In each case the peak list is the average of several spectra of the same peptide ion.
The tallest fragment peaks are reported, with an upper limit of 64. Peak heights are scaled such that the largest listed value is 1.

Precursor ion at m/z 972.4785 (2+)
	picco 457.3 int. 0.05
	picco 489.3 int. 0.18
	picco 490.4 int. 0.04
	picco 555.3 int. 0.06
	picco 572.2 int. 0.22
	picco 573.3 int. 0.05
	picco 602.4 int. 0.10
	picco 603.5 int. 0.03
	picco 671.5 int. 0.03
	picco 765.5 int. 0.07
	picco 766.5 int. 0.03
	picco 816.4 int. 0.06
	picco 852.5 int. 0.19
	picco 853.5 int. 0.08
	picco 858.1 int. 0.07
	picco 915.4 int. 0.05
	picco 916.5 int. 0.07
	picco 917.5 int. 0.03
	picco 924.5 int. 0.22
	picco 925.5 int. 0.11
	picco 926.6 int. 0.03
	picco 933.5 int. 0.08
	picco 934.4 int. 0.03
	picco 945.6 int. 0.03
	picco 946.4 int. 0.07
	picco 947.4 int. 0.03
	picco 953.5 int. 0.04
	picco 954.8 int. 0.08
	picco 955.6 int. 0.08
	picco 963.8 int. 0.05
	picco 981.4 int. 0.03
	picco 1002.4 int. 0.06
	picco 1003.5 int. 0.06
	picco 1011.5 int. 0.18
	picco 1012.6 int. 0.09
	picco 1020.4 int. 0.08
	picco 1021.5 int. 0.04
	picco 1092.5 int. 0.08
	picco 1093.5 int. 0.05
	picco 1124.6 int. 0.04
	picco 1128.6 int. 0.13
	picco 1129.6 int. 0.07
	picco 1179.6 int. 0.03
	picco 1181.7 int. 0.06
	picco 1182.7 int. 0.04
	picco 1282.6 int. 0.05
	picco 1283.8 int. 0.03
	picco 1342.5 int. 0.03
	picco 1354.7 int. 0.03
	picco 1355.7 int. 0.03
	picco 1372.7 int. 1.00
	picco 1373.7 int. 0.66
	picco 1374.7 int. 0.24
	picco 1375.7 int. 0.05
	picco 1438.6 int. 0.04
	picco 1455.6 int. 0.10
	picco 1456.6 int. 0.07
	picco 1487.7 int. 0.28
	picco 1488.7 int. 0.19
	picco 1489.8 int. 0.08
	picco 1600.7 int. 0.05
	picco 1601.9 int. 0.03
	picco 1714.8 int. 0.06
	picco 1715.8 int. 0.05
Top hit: TQNLDPFFESYISNLR, probability 0.99
Calculated mass: 1942.9425 Da | Backbone bonds with an ion: 8 of 15 | Protein's organism: Rattus norvegicus
What each peak is: 489.3 y_4, 602.4 y_5, 765.5 y_6, 852.5 y_7, 1128.6 y_9, 1372.7 y_11, 1487.7 y_12, 1714.8 y_14, 858.1 y_14(2+), 457.3 b_4, 572.2 b_5, 816.4 b_7, 1092.5 b_9, 1179.6 b_10, 1342.5 b_11, 1455.6 b_12, 1354.7 y_11-H2O, 555.3 b_5-NH3, 945.6 b_8-H2O, 946.4 b_8-NH3, 1438.6 b_12-NH3, 490.4 y_4 iso1, 573.3 b_5 iso1, 603.5 y_5 iso1, 766.5 y_6 iso1, 853.5 y_7 iso1, 947.4 b_8-NH3 iso1, 1093.5 b_9 iso1, 1129.6 y_9 iso1, 1373.7 y_11 iso1, 1456.6 b_12 iso1, 1488.7 y_12 iso1, 1715.8 y_14 iso1

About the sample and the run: The sample was sourced from Rattus norvegicus. These are CID spectra. Fragment masses are of low resolution, good to about 0.5 m/z.